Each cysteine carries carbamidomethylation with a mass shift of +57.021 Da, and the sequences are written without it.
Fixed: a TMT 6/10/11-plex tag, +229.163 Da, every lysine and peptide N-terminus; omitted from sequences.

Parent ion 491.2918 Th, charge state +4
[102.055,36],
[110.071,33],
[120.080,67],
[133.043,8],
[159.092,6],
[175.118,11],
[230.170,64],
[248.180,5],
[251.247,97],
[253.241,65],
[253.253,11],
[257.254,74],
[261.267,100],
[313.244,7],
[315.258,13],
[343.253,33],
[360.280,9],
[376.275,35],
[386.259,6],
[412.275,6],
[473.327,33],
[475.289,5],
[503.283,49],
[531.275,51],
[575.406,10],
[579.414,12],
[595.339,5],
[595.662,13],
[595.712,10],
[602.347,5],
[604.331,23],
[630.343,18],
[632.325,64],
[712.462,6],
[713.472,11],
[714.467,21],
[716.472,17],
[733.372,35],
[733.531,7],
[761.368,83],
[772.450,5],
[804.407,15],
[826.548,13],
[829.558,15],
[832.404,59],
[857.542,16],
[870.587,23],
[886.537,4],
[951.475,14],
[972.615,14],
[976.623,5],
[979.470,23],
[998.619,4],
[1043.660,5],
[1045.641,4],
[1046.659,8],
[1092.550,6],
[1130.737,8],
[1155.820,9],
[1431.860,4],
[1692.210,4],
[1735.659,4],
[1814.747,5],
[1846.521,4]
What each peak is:
| m/z | ion |
|---|---|
| 376.275 | y1 |
| 733.531 | y2 |
| 870.587 | y3 |
| 1130.737 | y5 |
| 343.253 | b1 |
| 503.283 | b2 |
| 632.325 | b3 |
| 761.368 | b4 |
| 832.404 | b5 |
| 979.470 | b6 |
| 1092.550 | b7 |
| 315.258 | a1 |
| 475.289 | a2 |
| 604.331 | a3 |
| 733.372 | a4 |
| 804.407 | a5 |
| 951.475 | a6 |
| 102.055 | E immonium |
| 110.071 | H immonium |
| 120.080 | F immonium |
| 133.043 | C(cam) immonium |
| 230.170 | tag ion |
Hits: {"ICEEAFIHKK": 0.99}
Modified residues: only the fixed ones
Share of listed intensity explained: 49%
Order not fixed by the main ion series: none

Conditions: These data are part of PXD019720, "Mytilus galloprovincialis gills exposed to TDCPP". Sample from Mytilus galloprovincialis. Mediterranean mussels were exposed for 7 and 28 days to seawater (control), an acetone solvent control, or 10 µg/L of the flame retardant TDCPP, and their gill proteomes were compared. Gill protein pools from the six treatments were labelled with TMT 6-plex, with one pool per treatment in each of three multiplexed experiments. Each experiment was split into eight high-pH reversed-phase fractions. Experimental condition: run type: fraction series; material: gills; mixed conditions: control, solvent control (acetone) and TDCPP 10 µg/L at 7 and 28 days; extract: high pH reversed-phase peptide fraction; fraction: fraction 6. Digestion of the proteins employed trypsin. Spectra were acquired on LTQ Orbitrap Elite.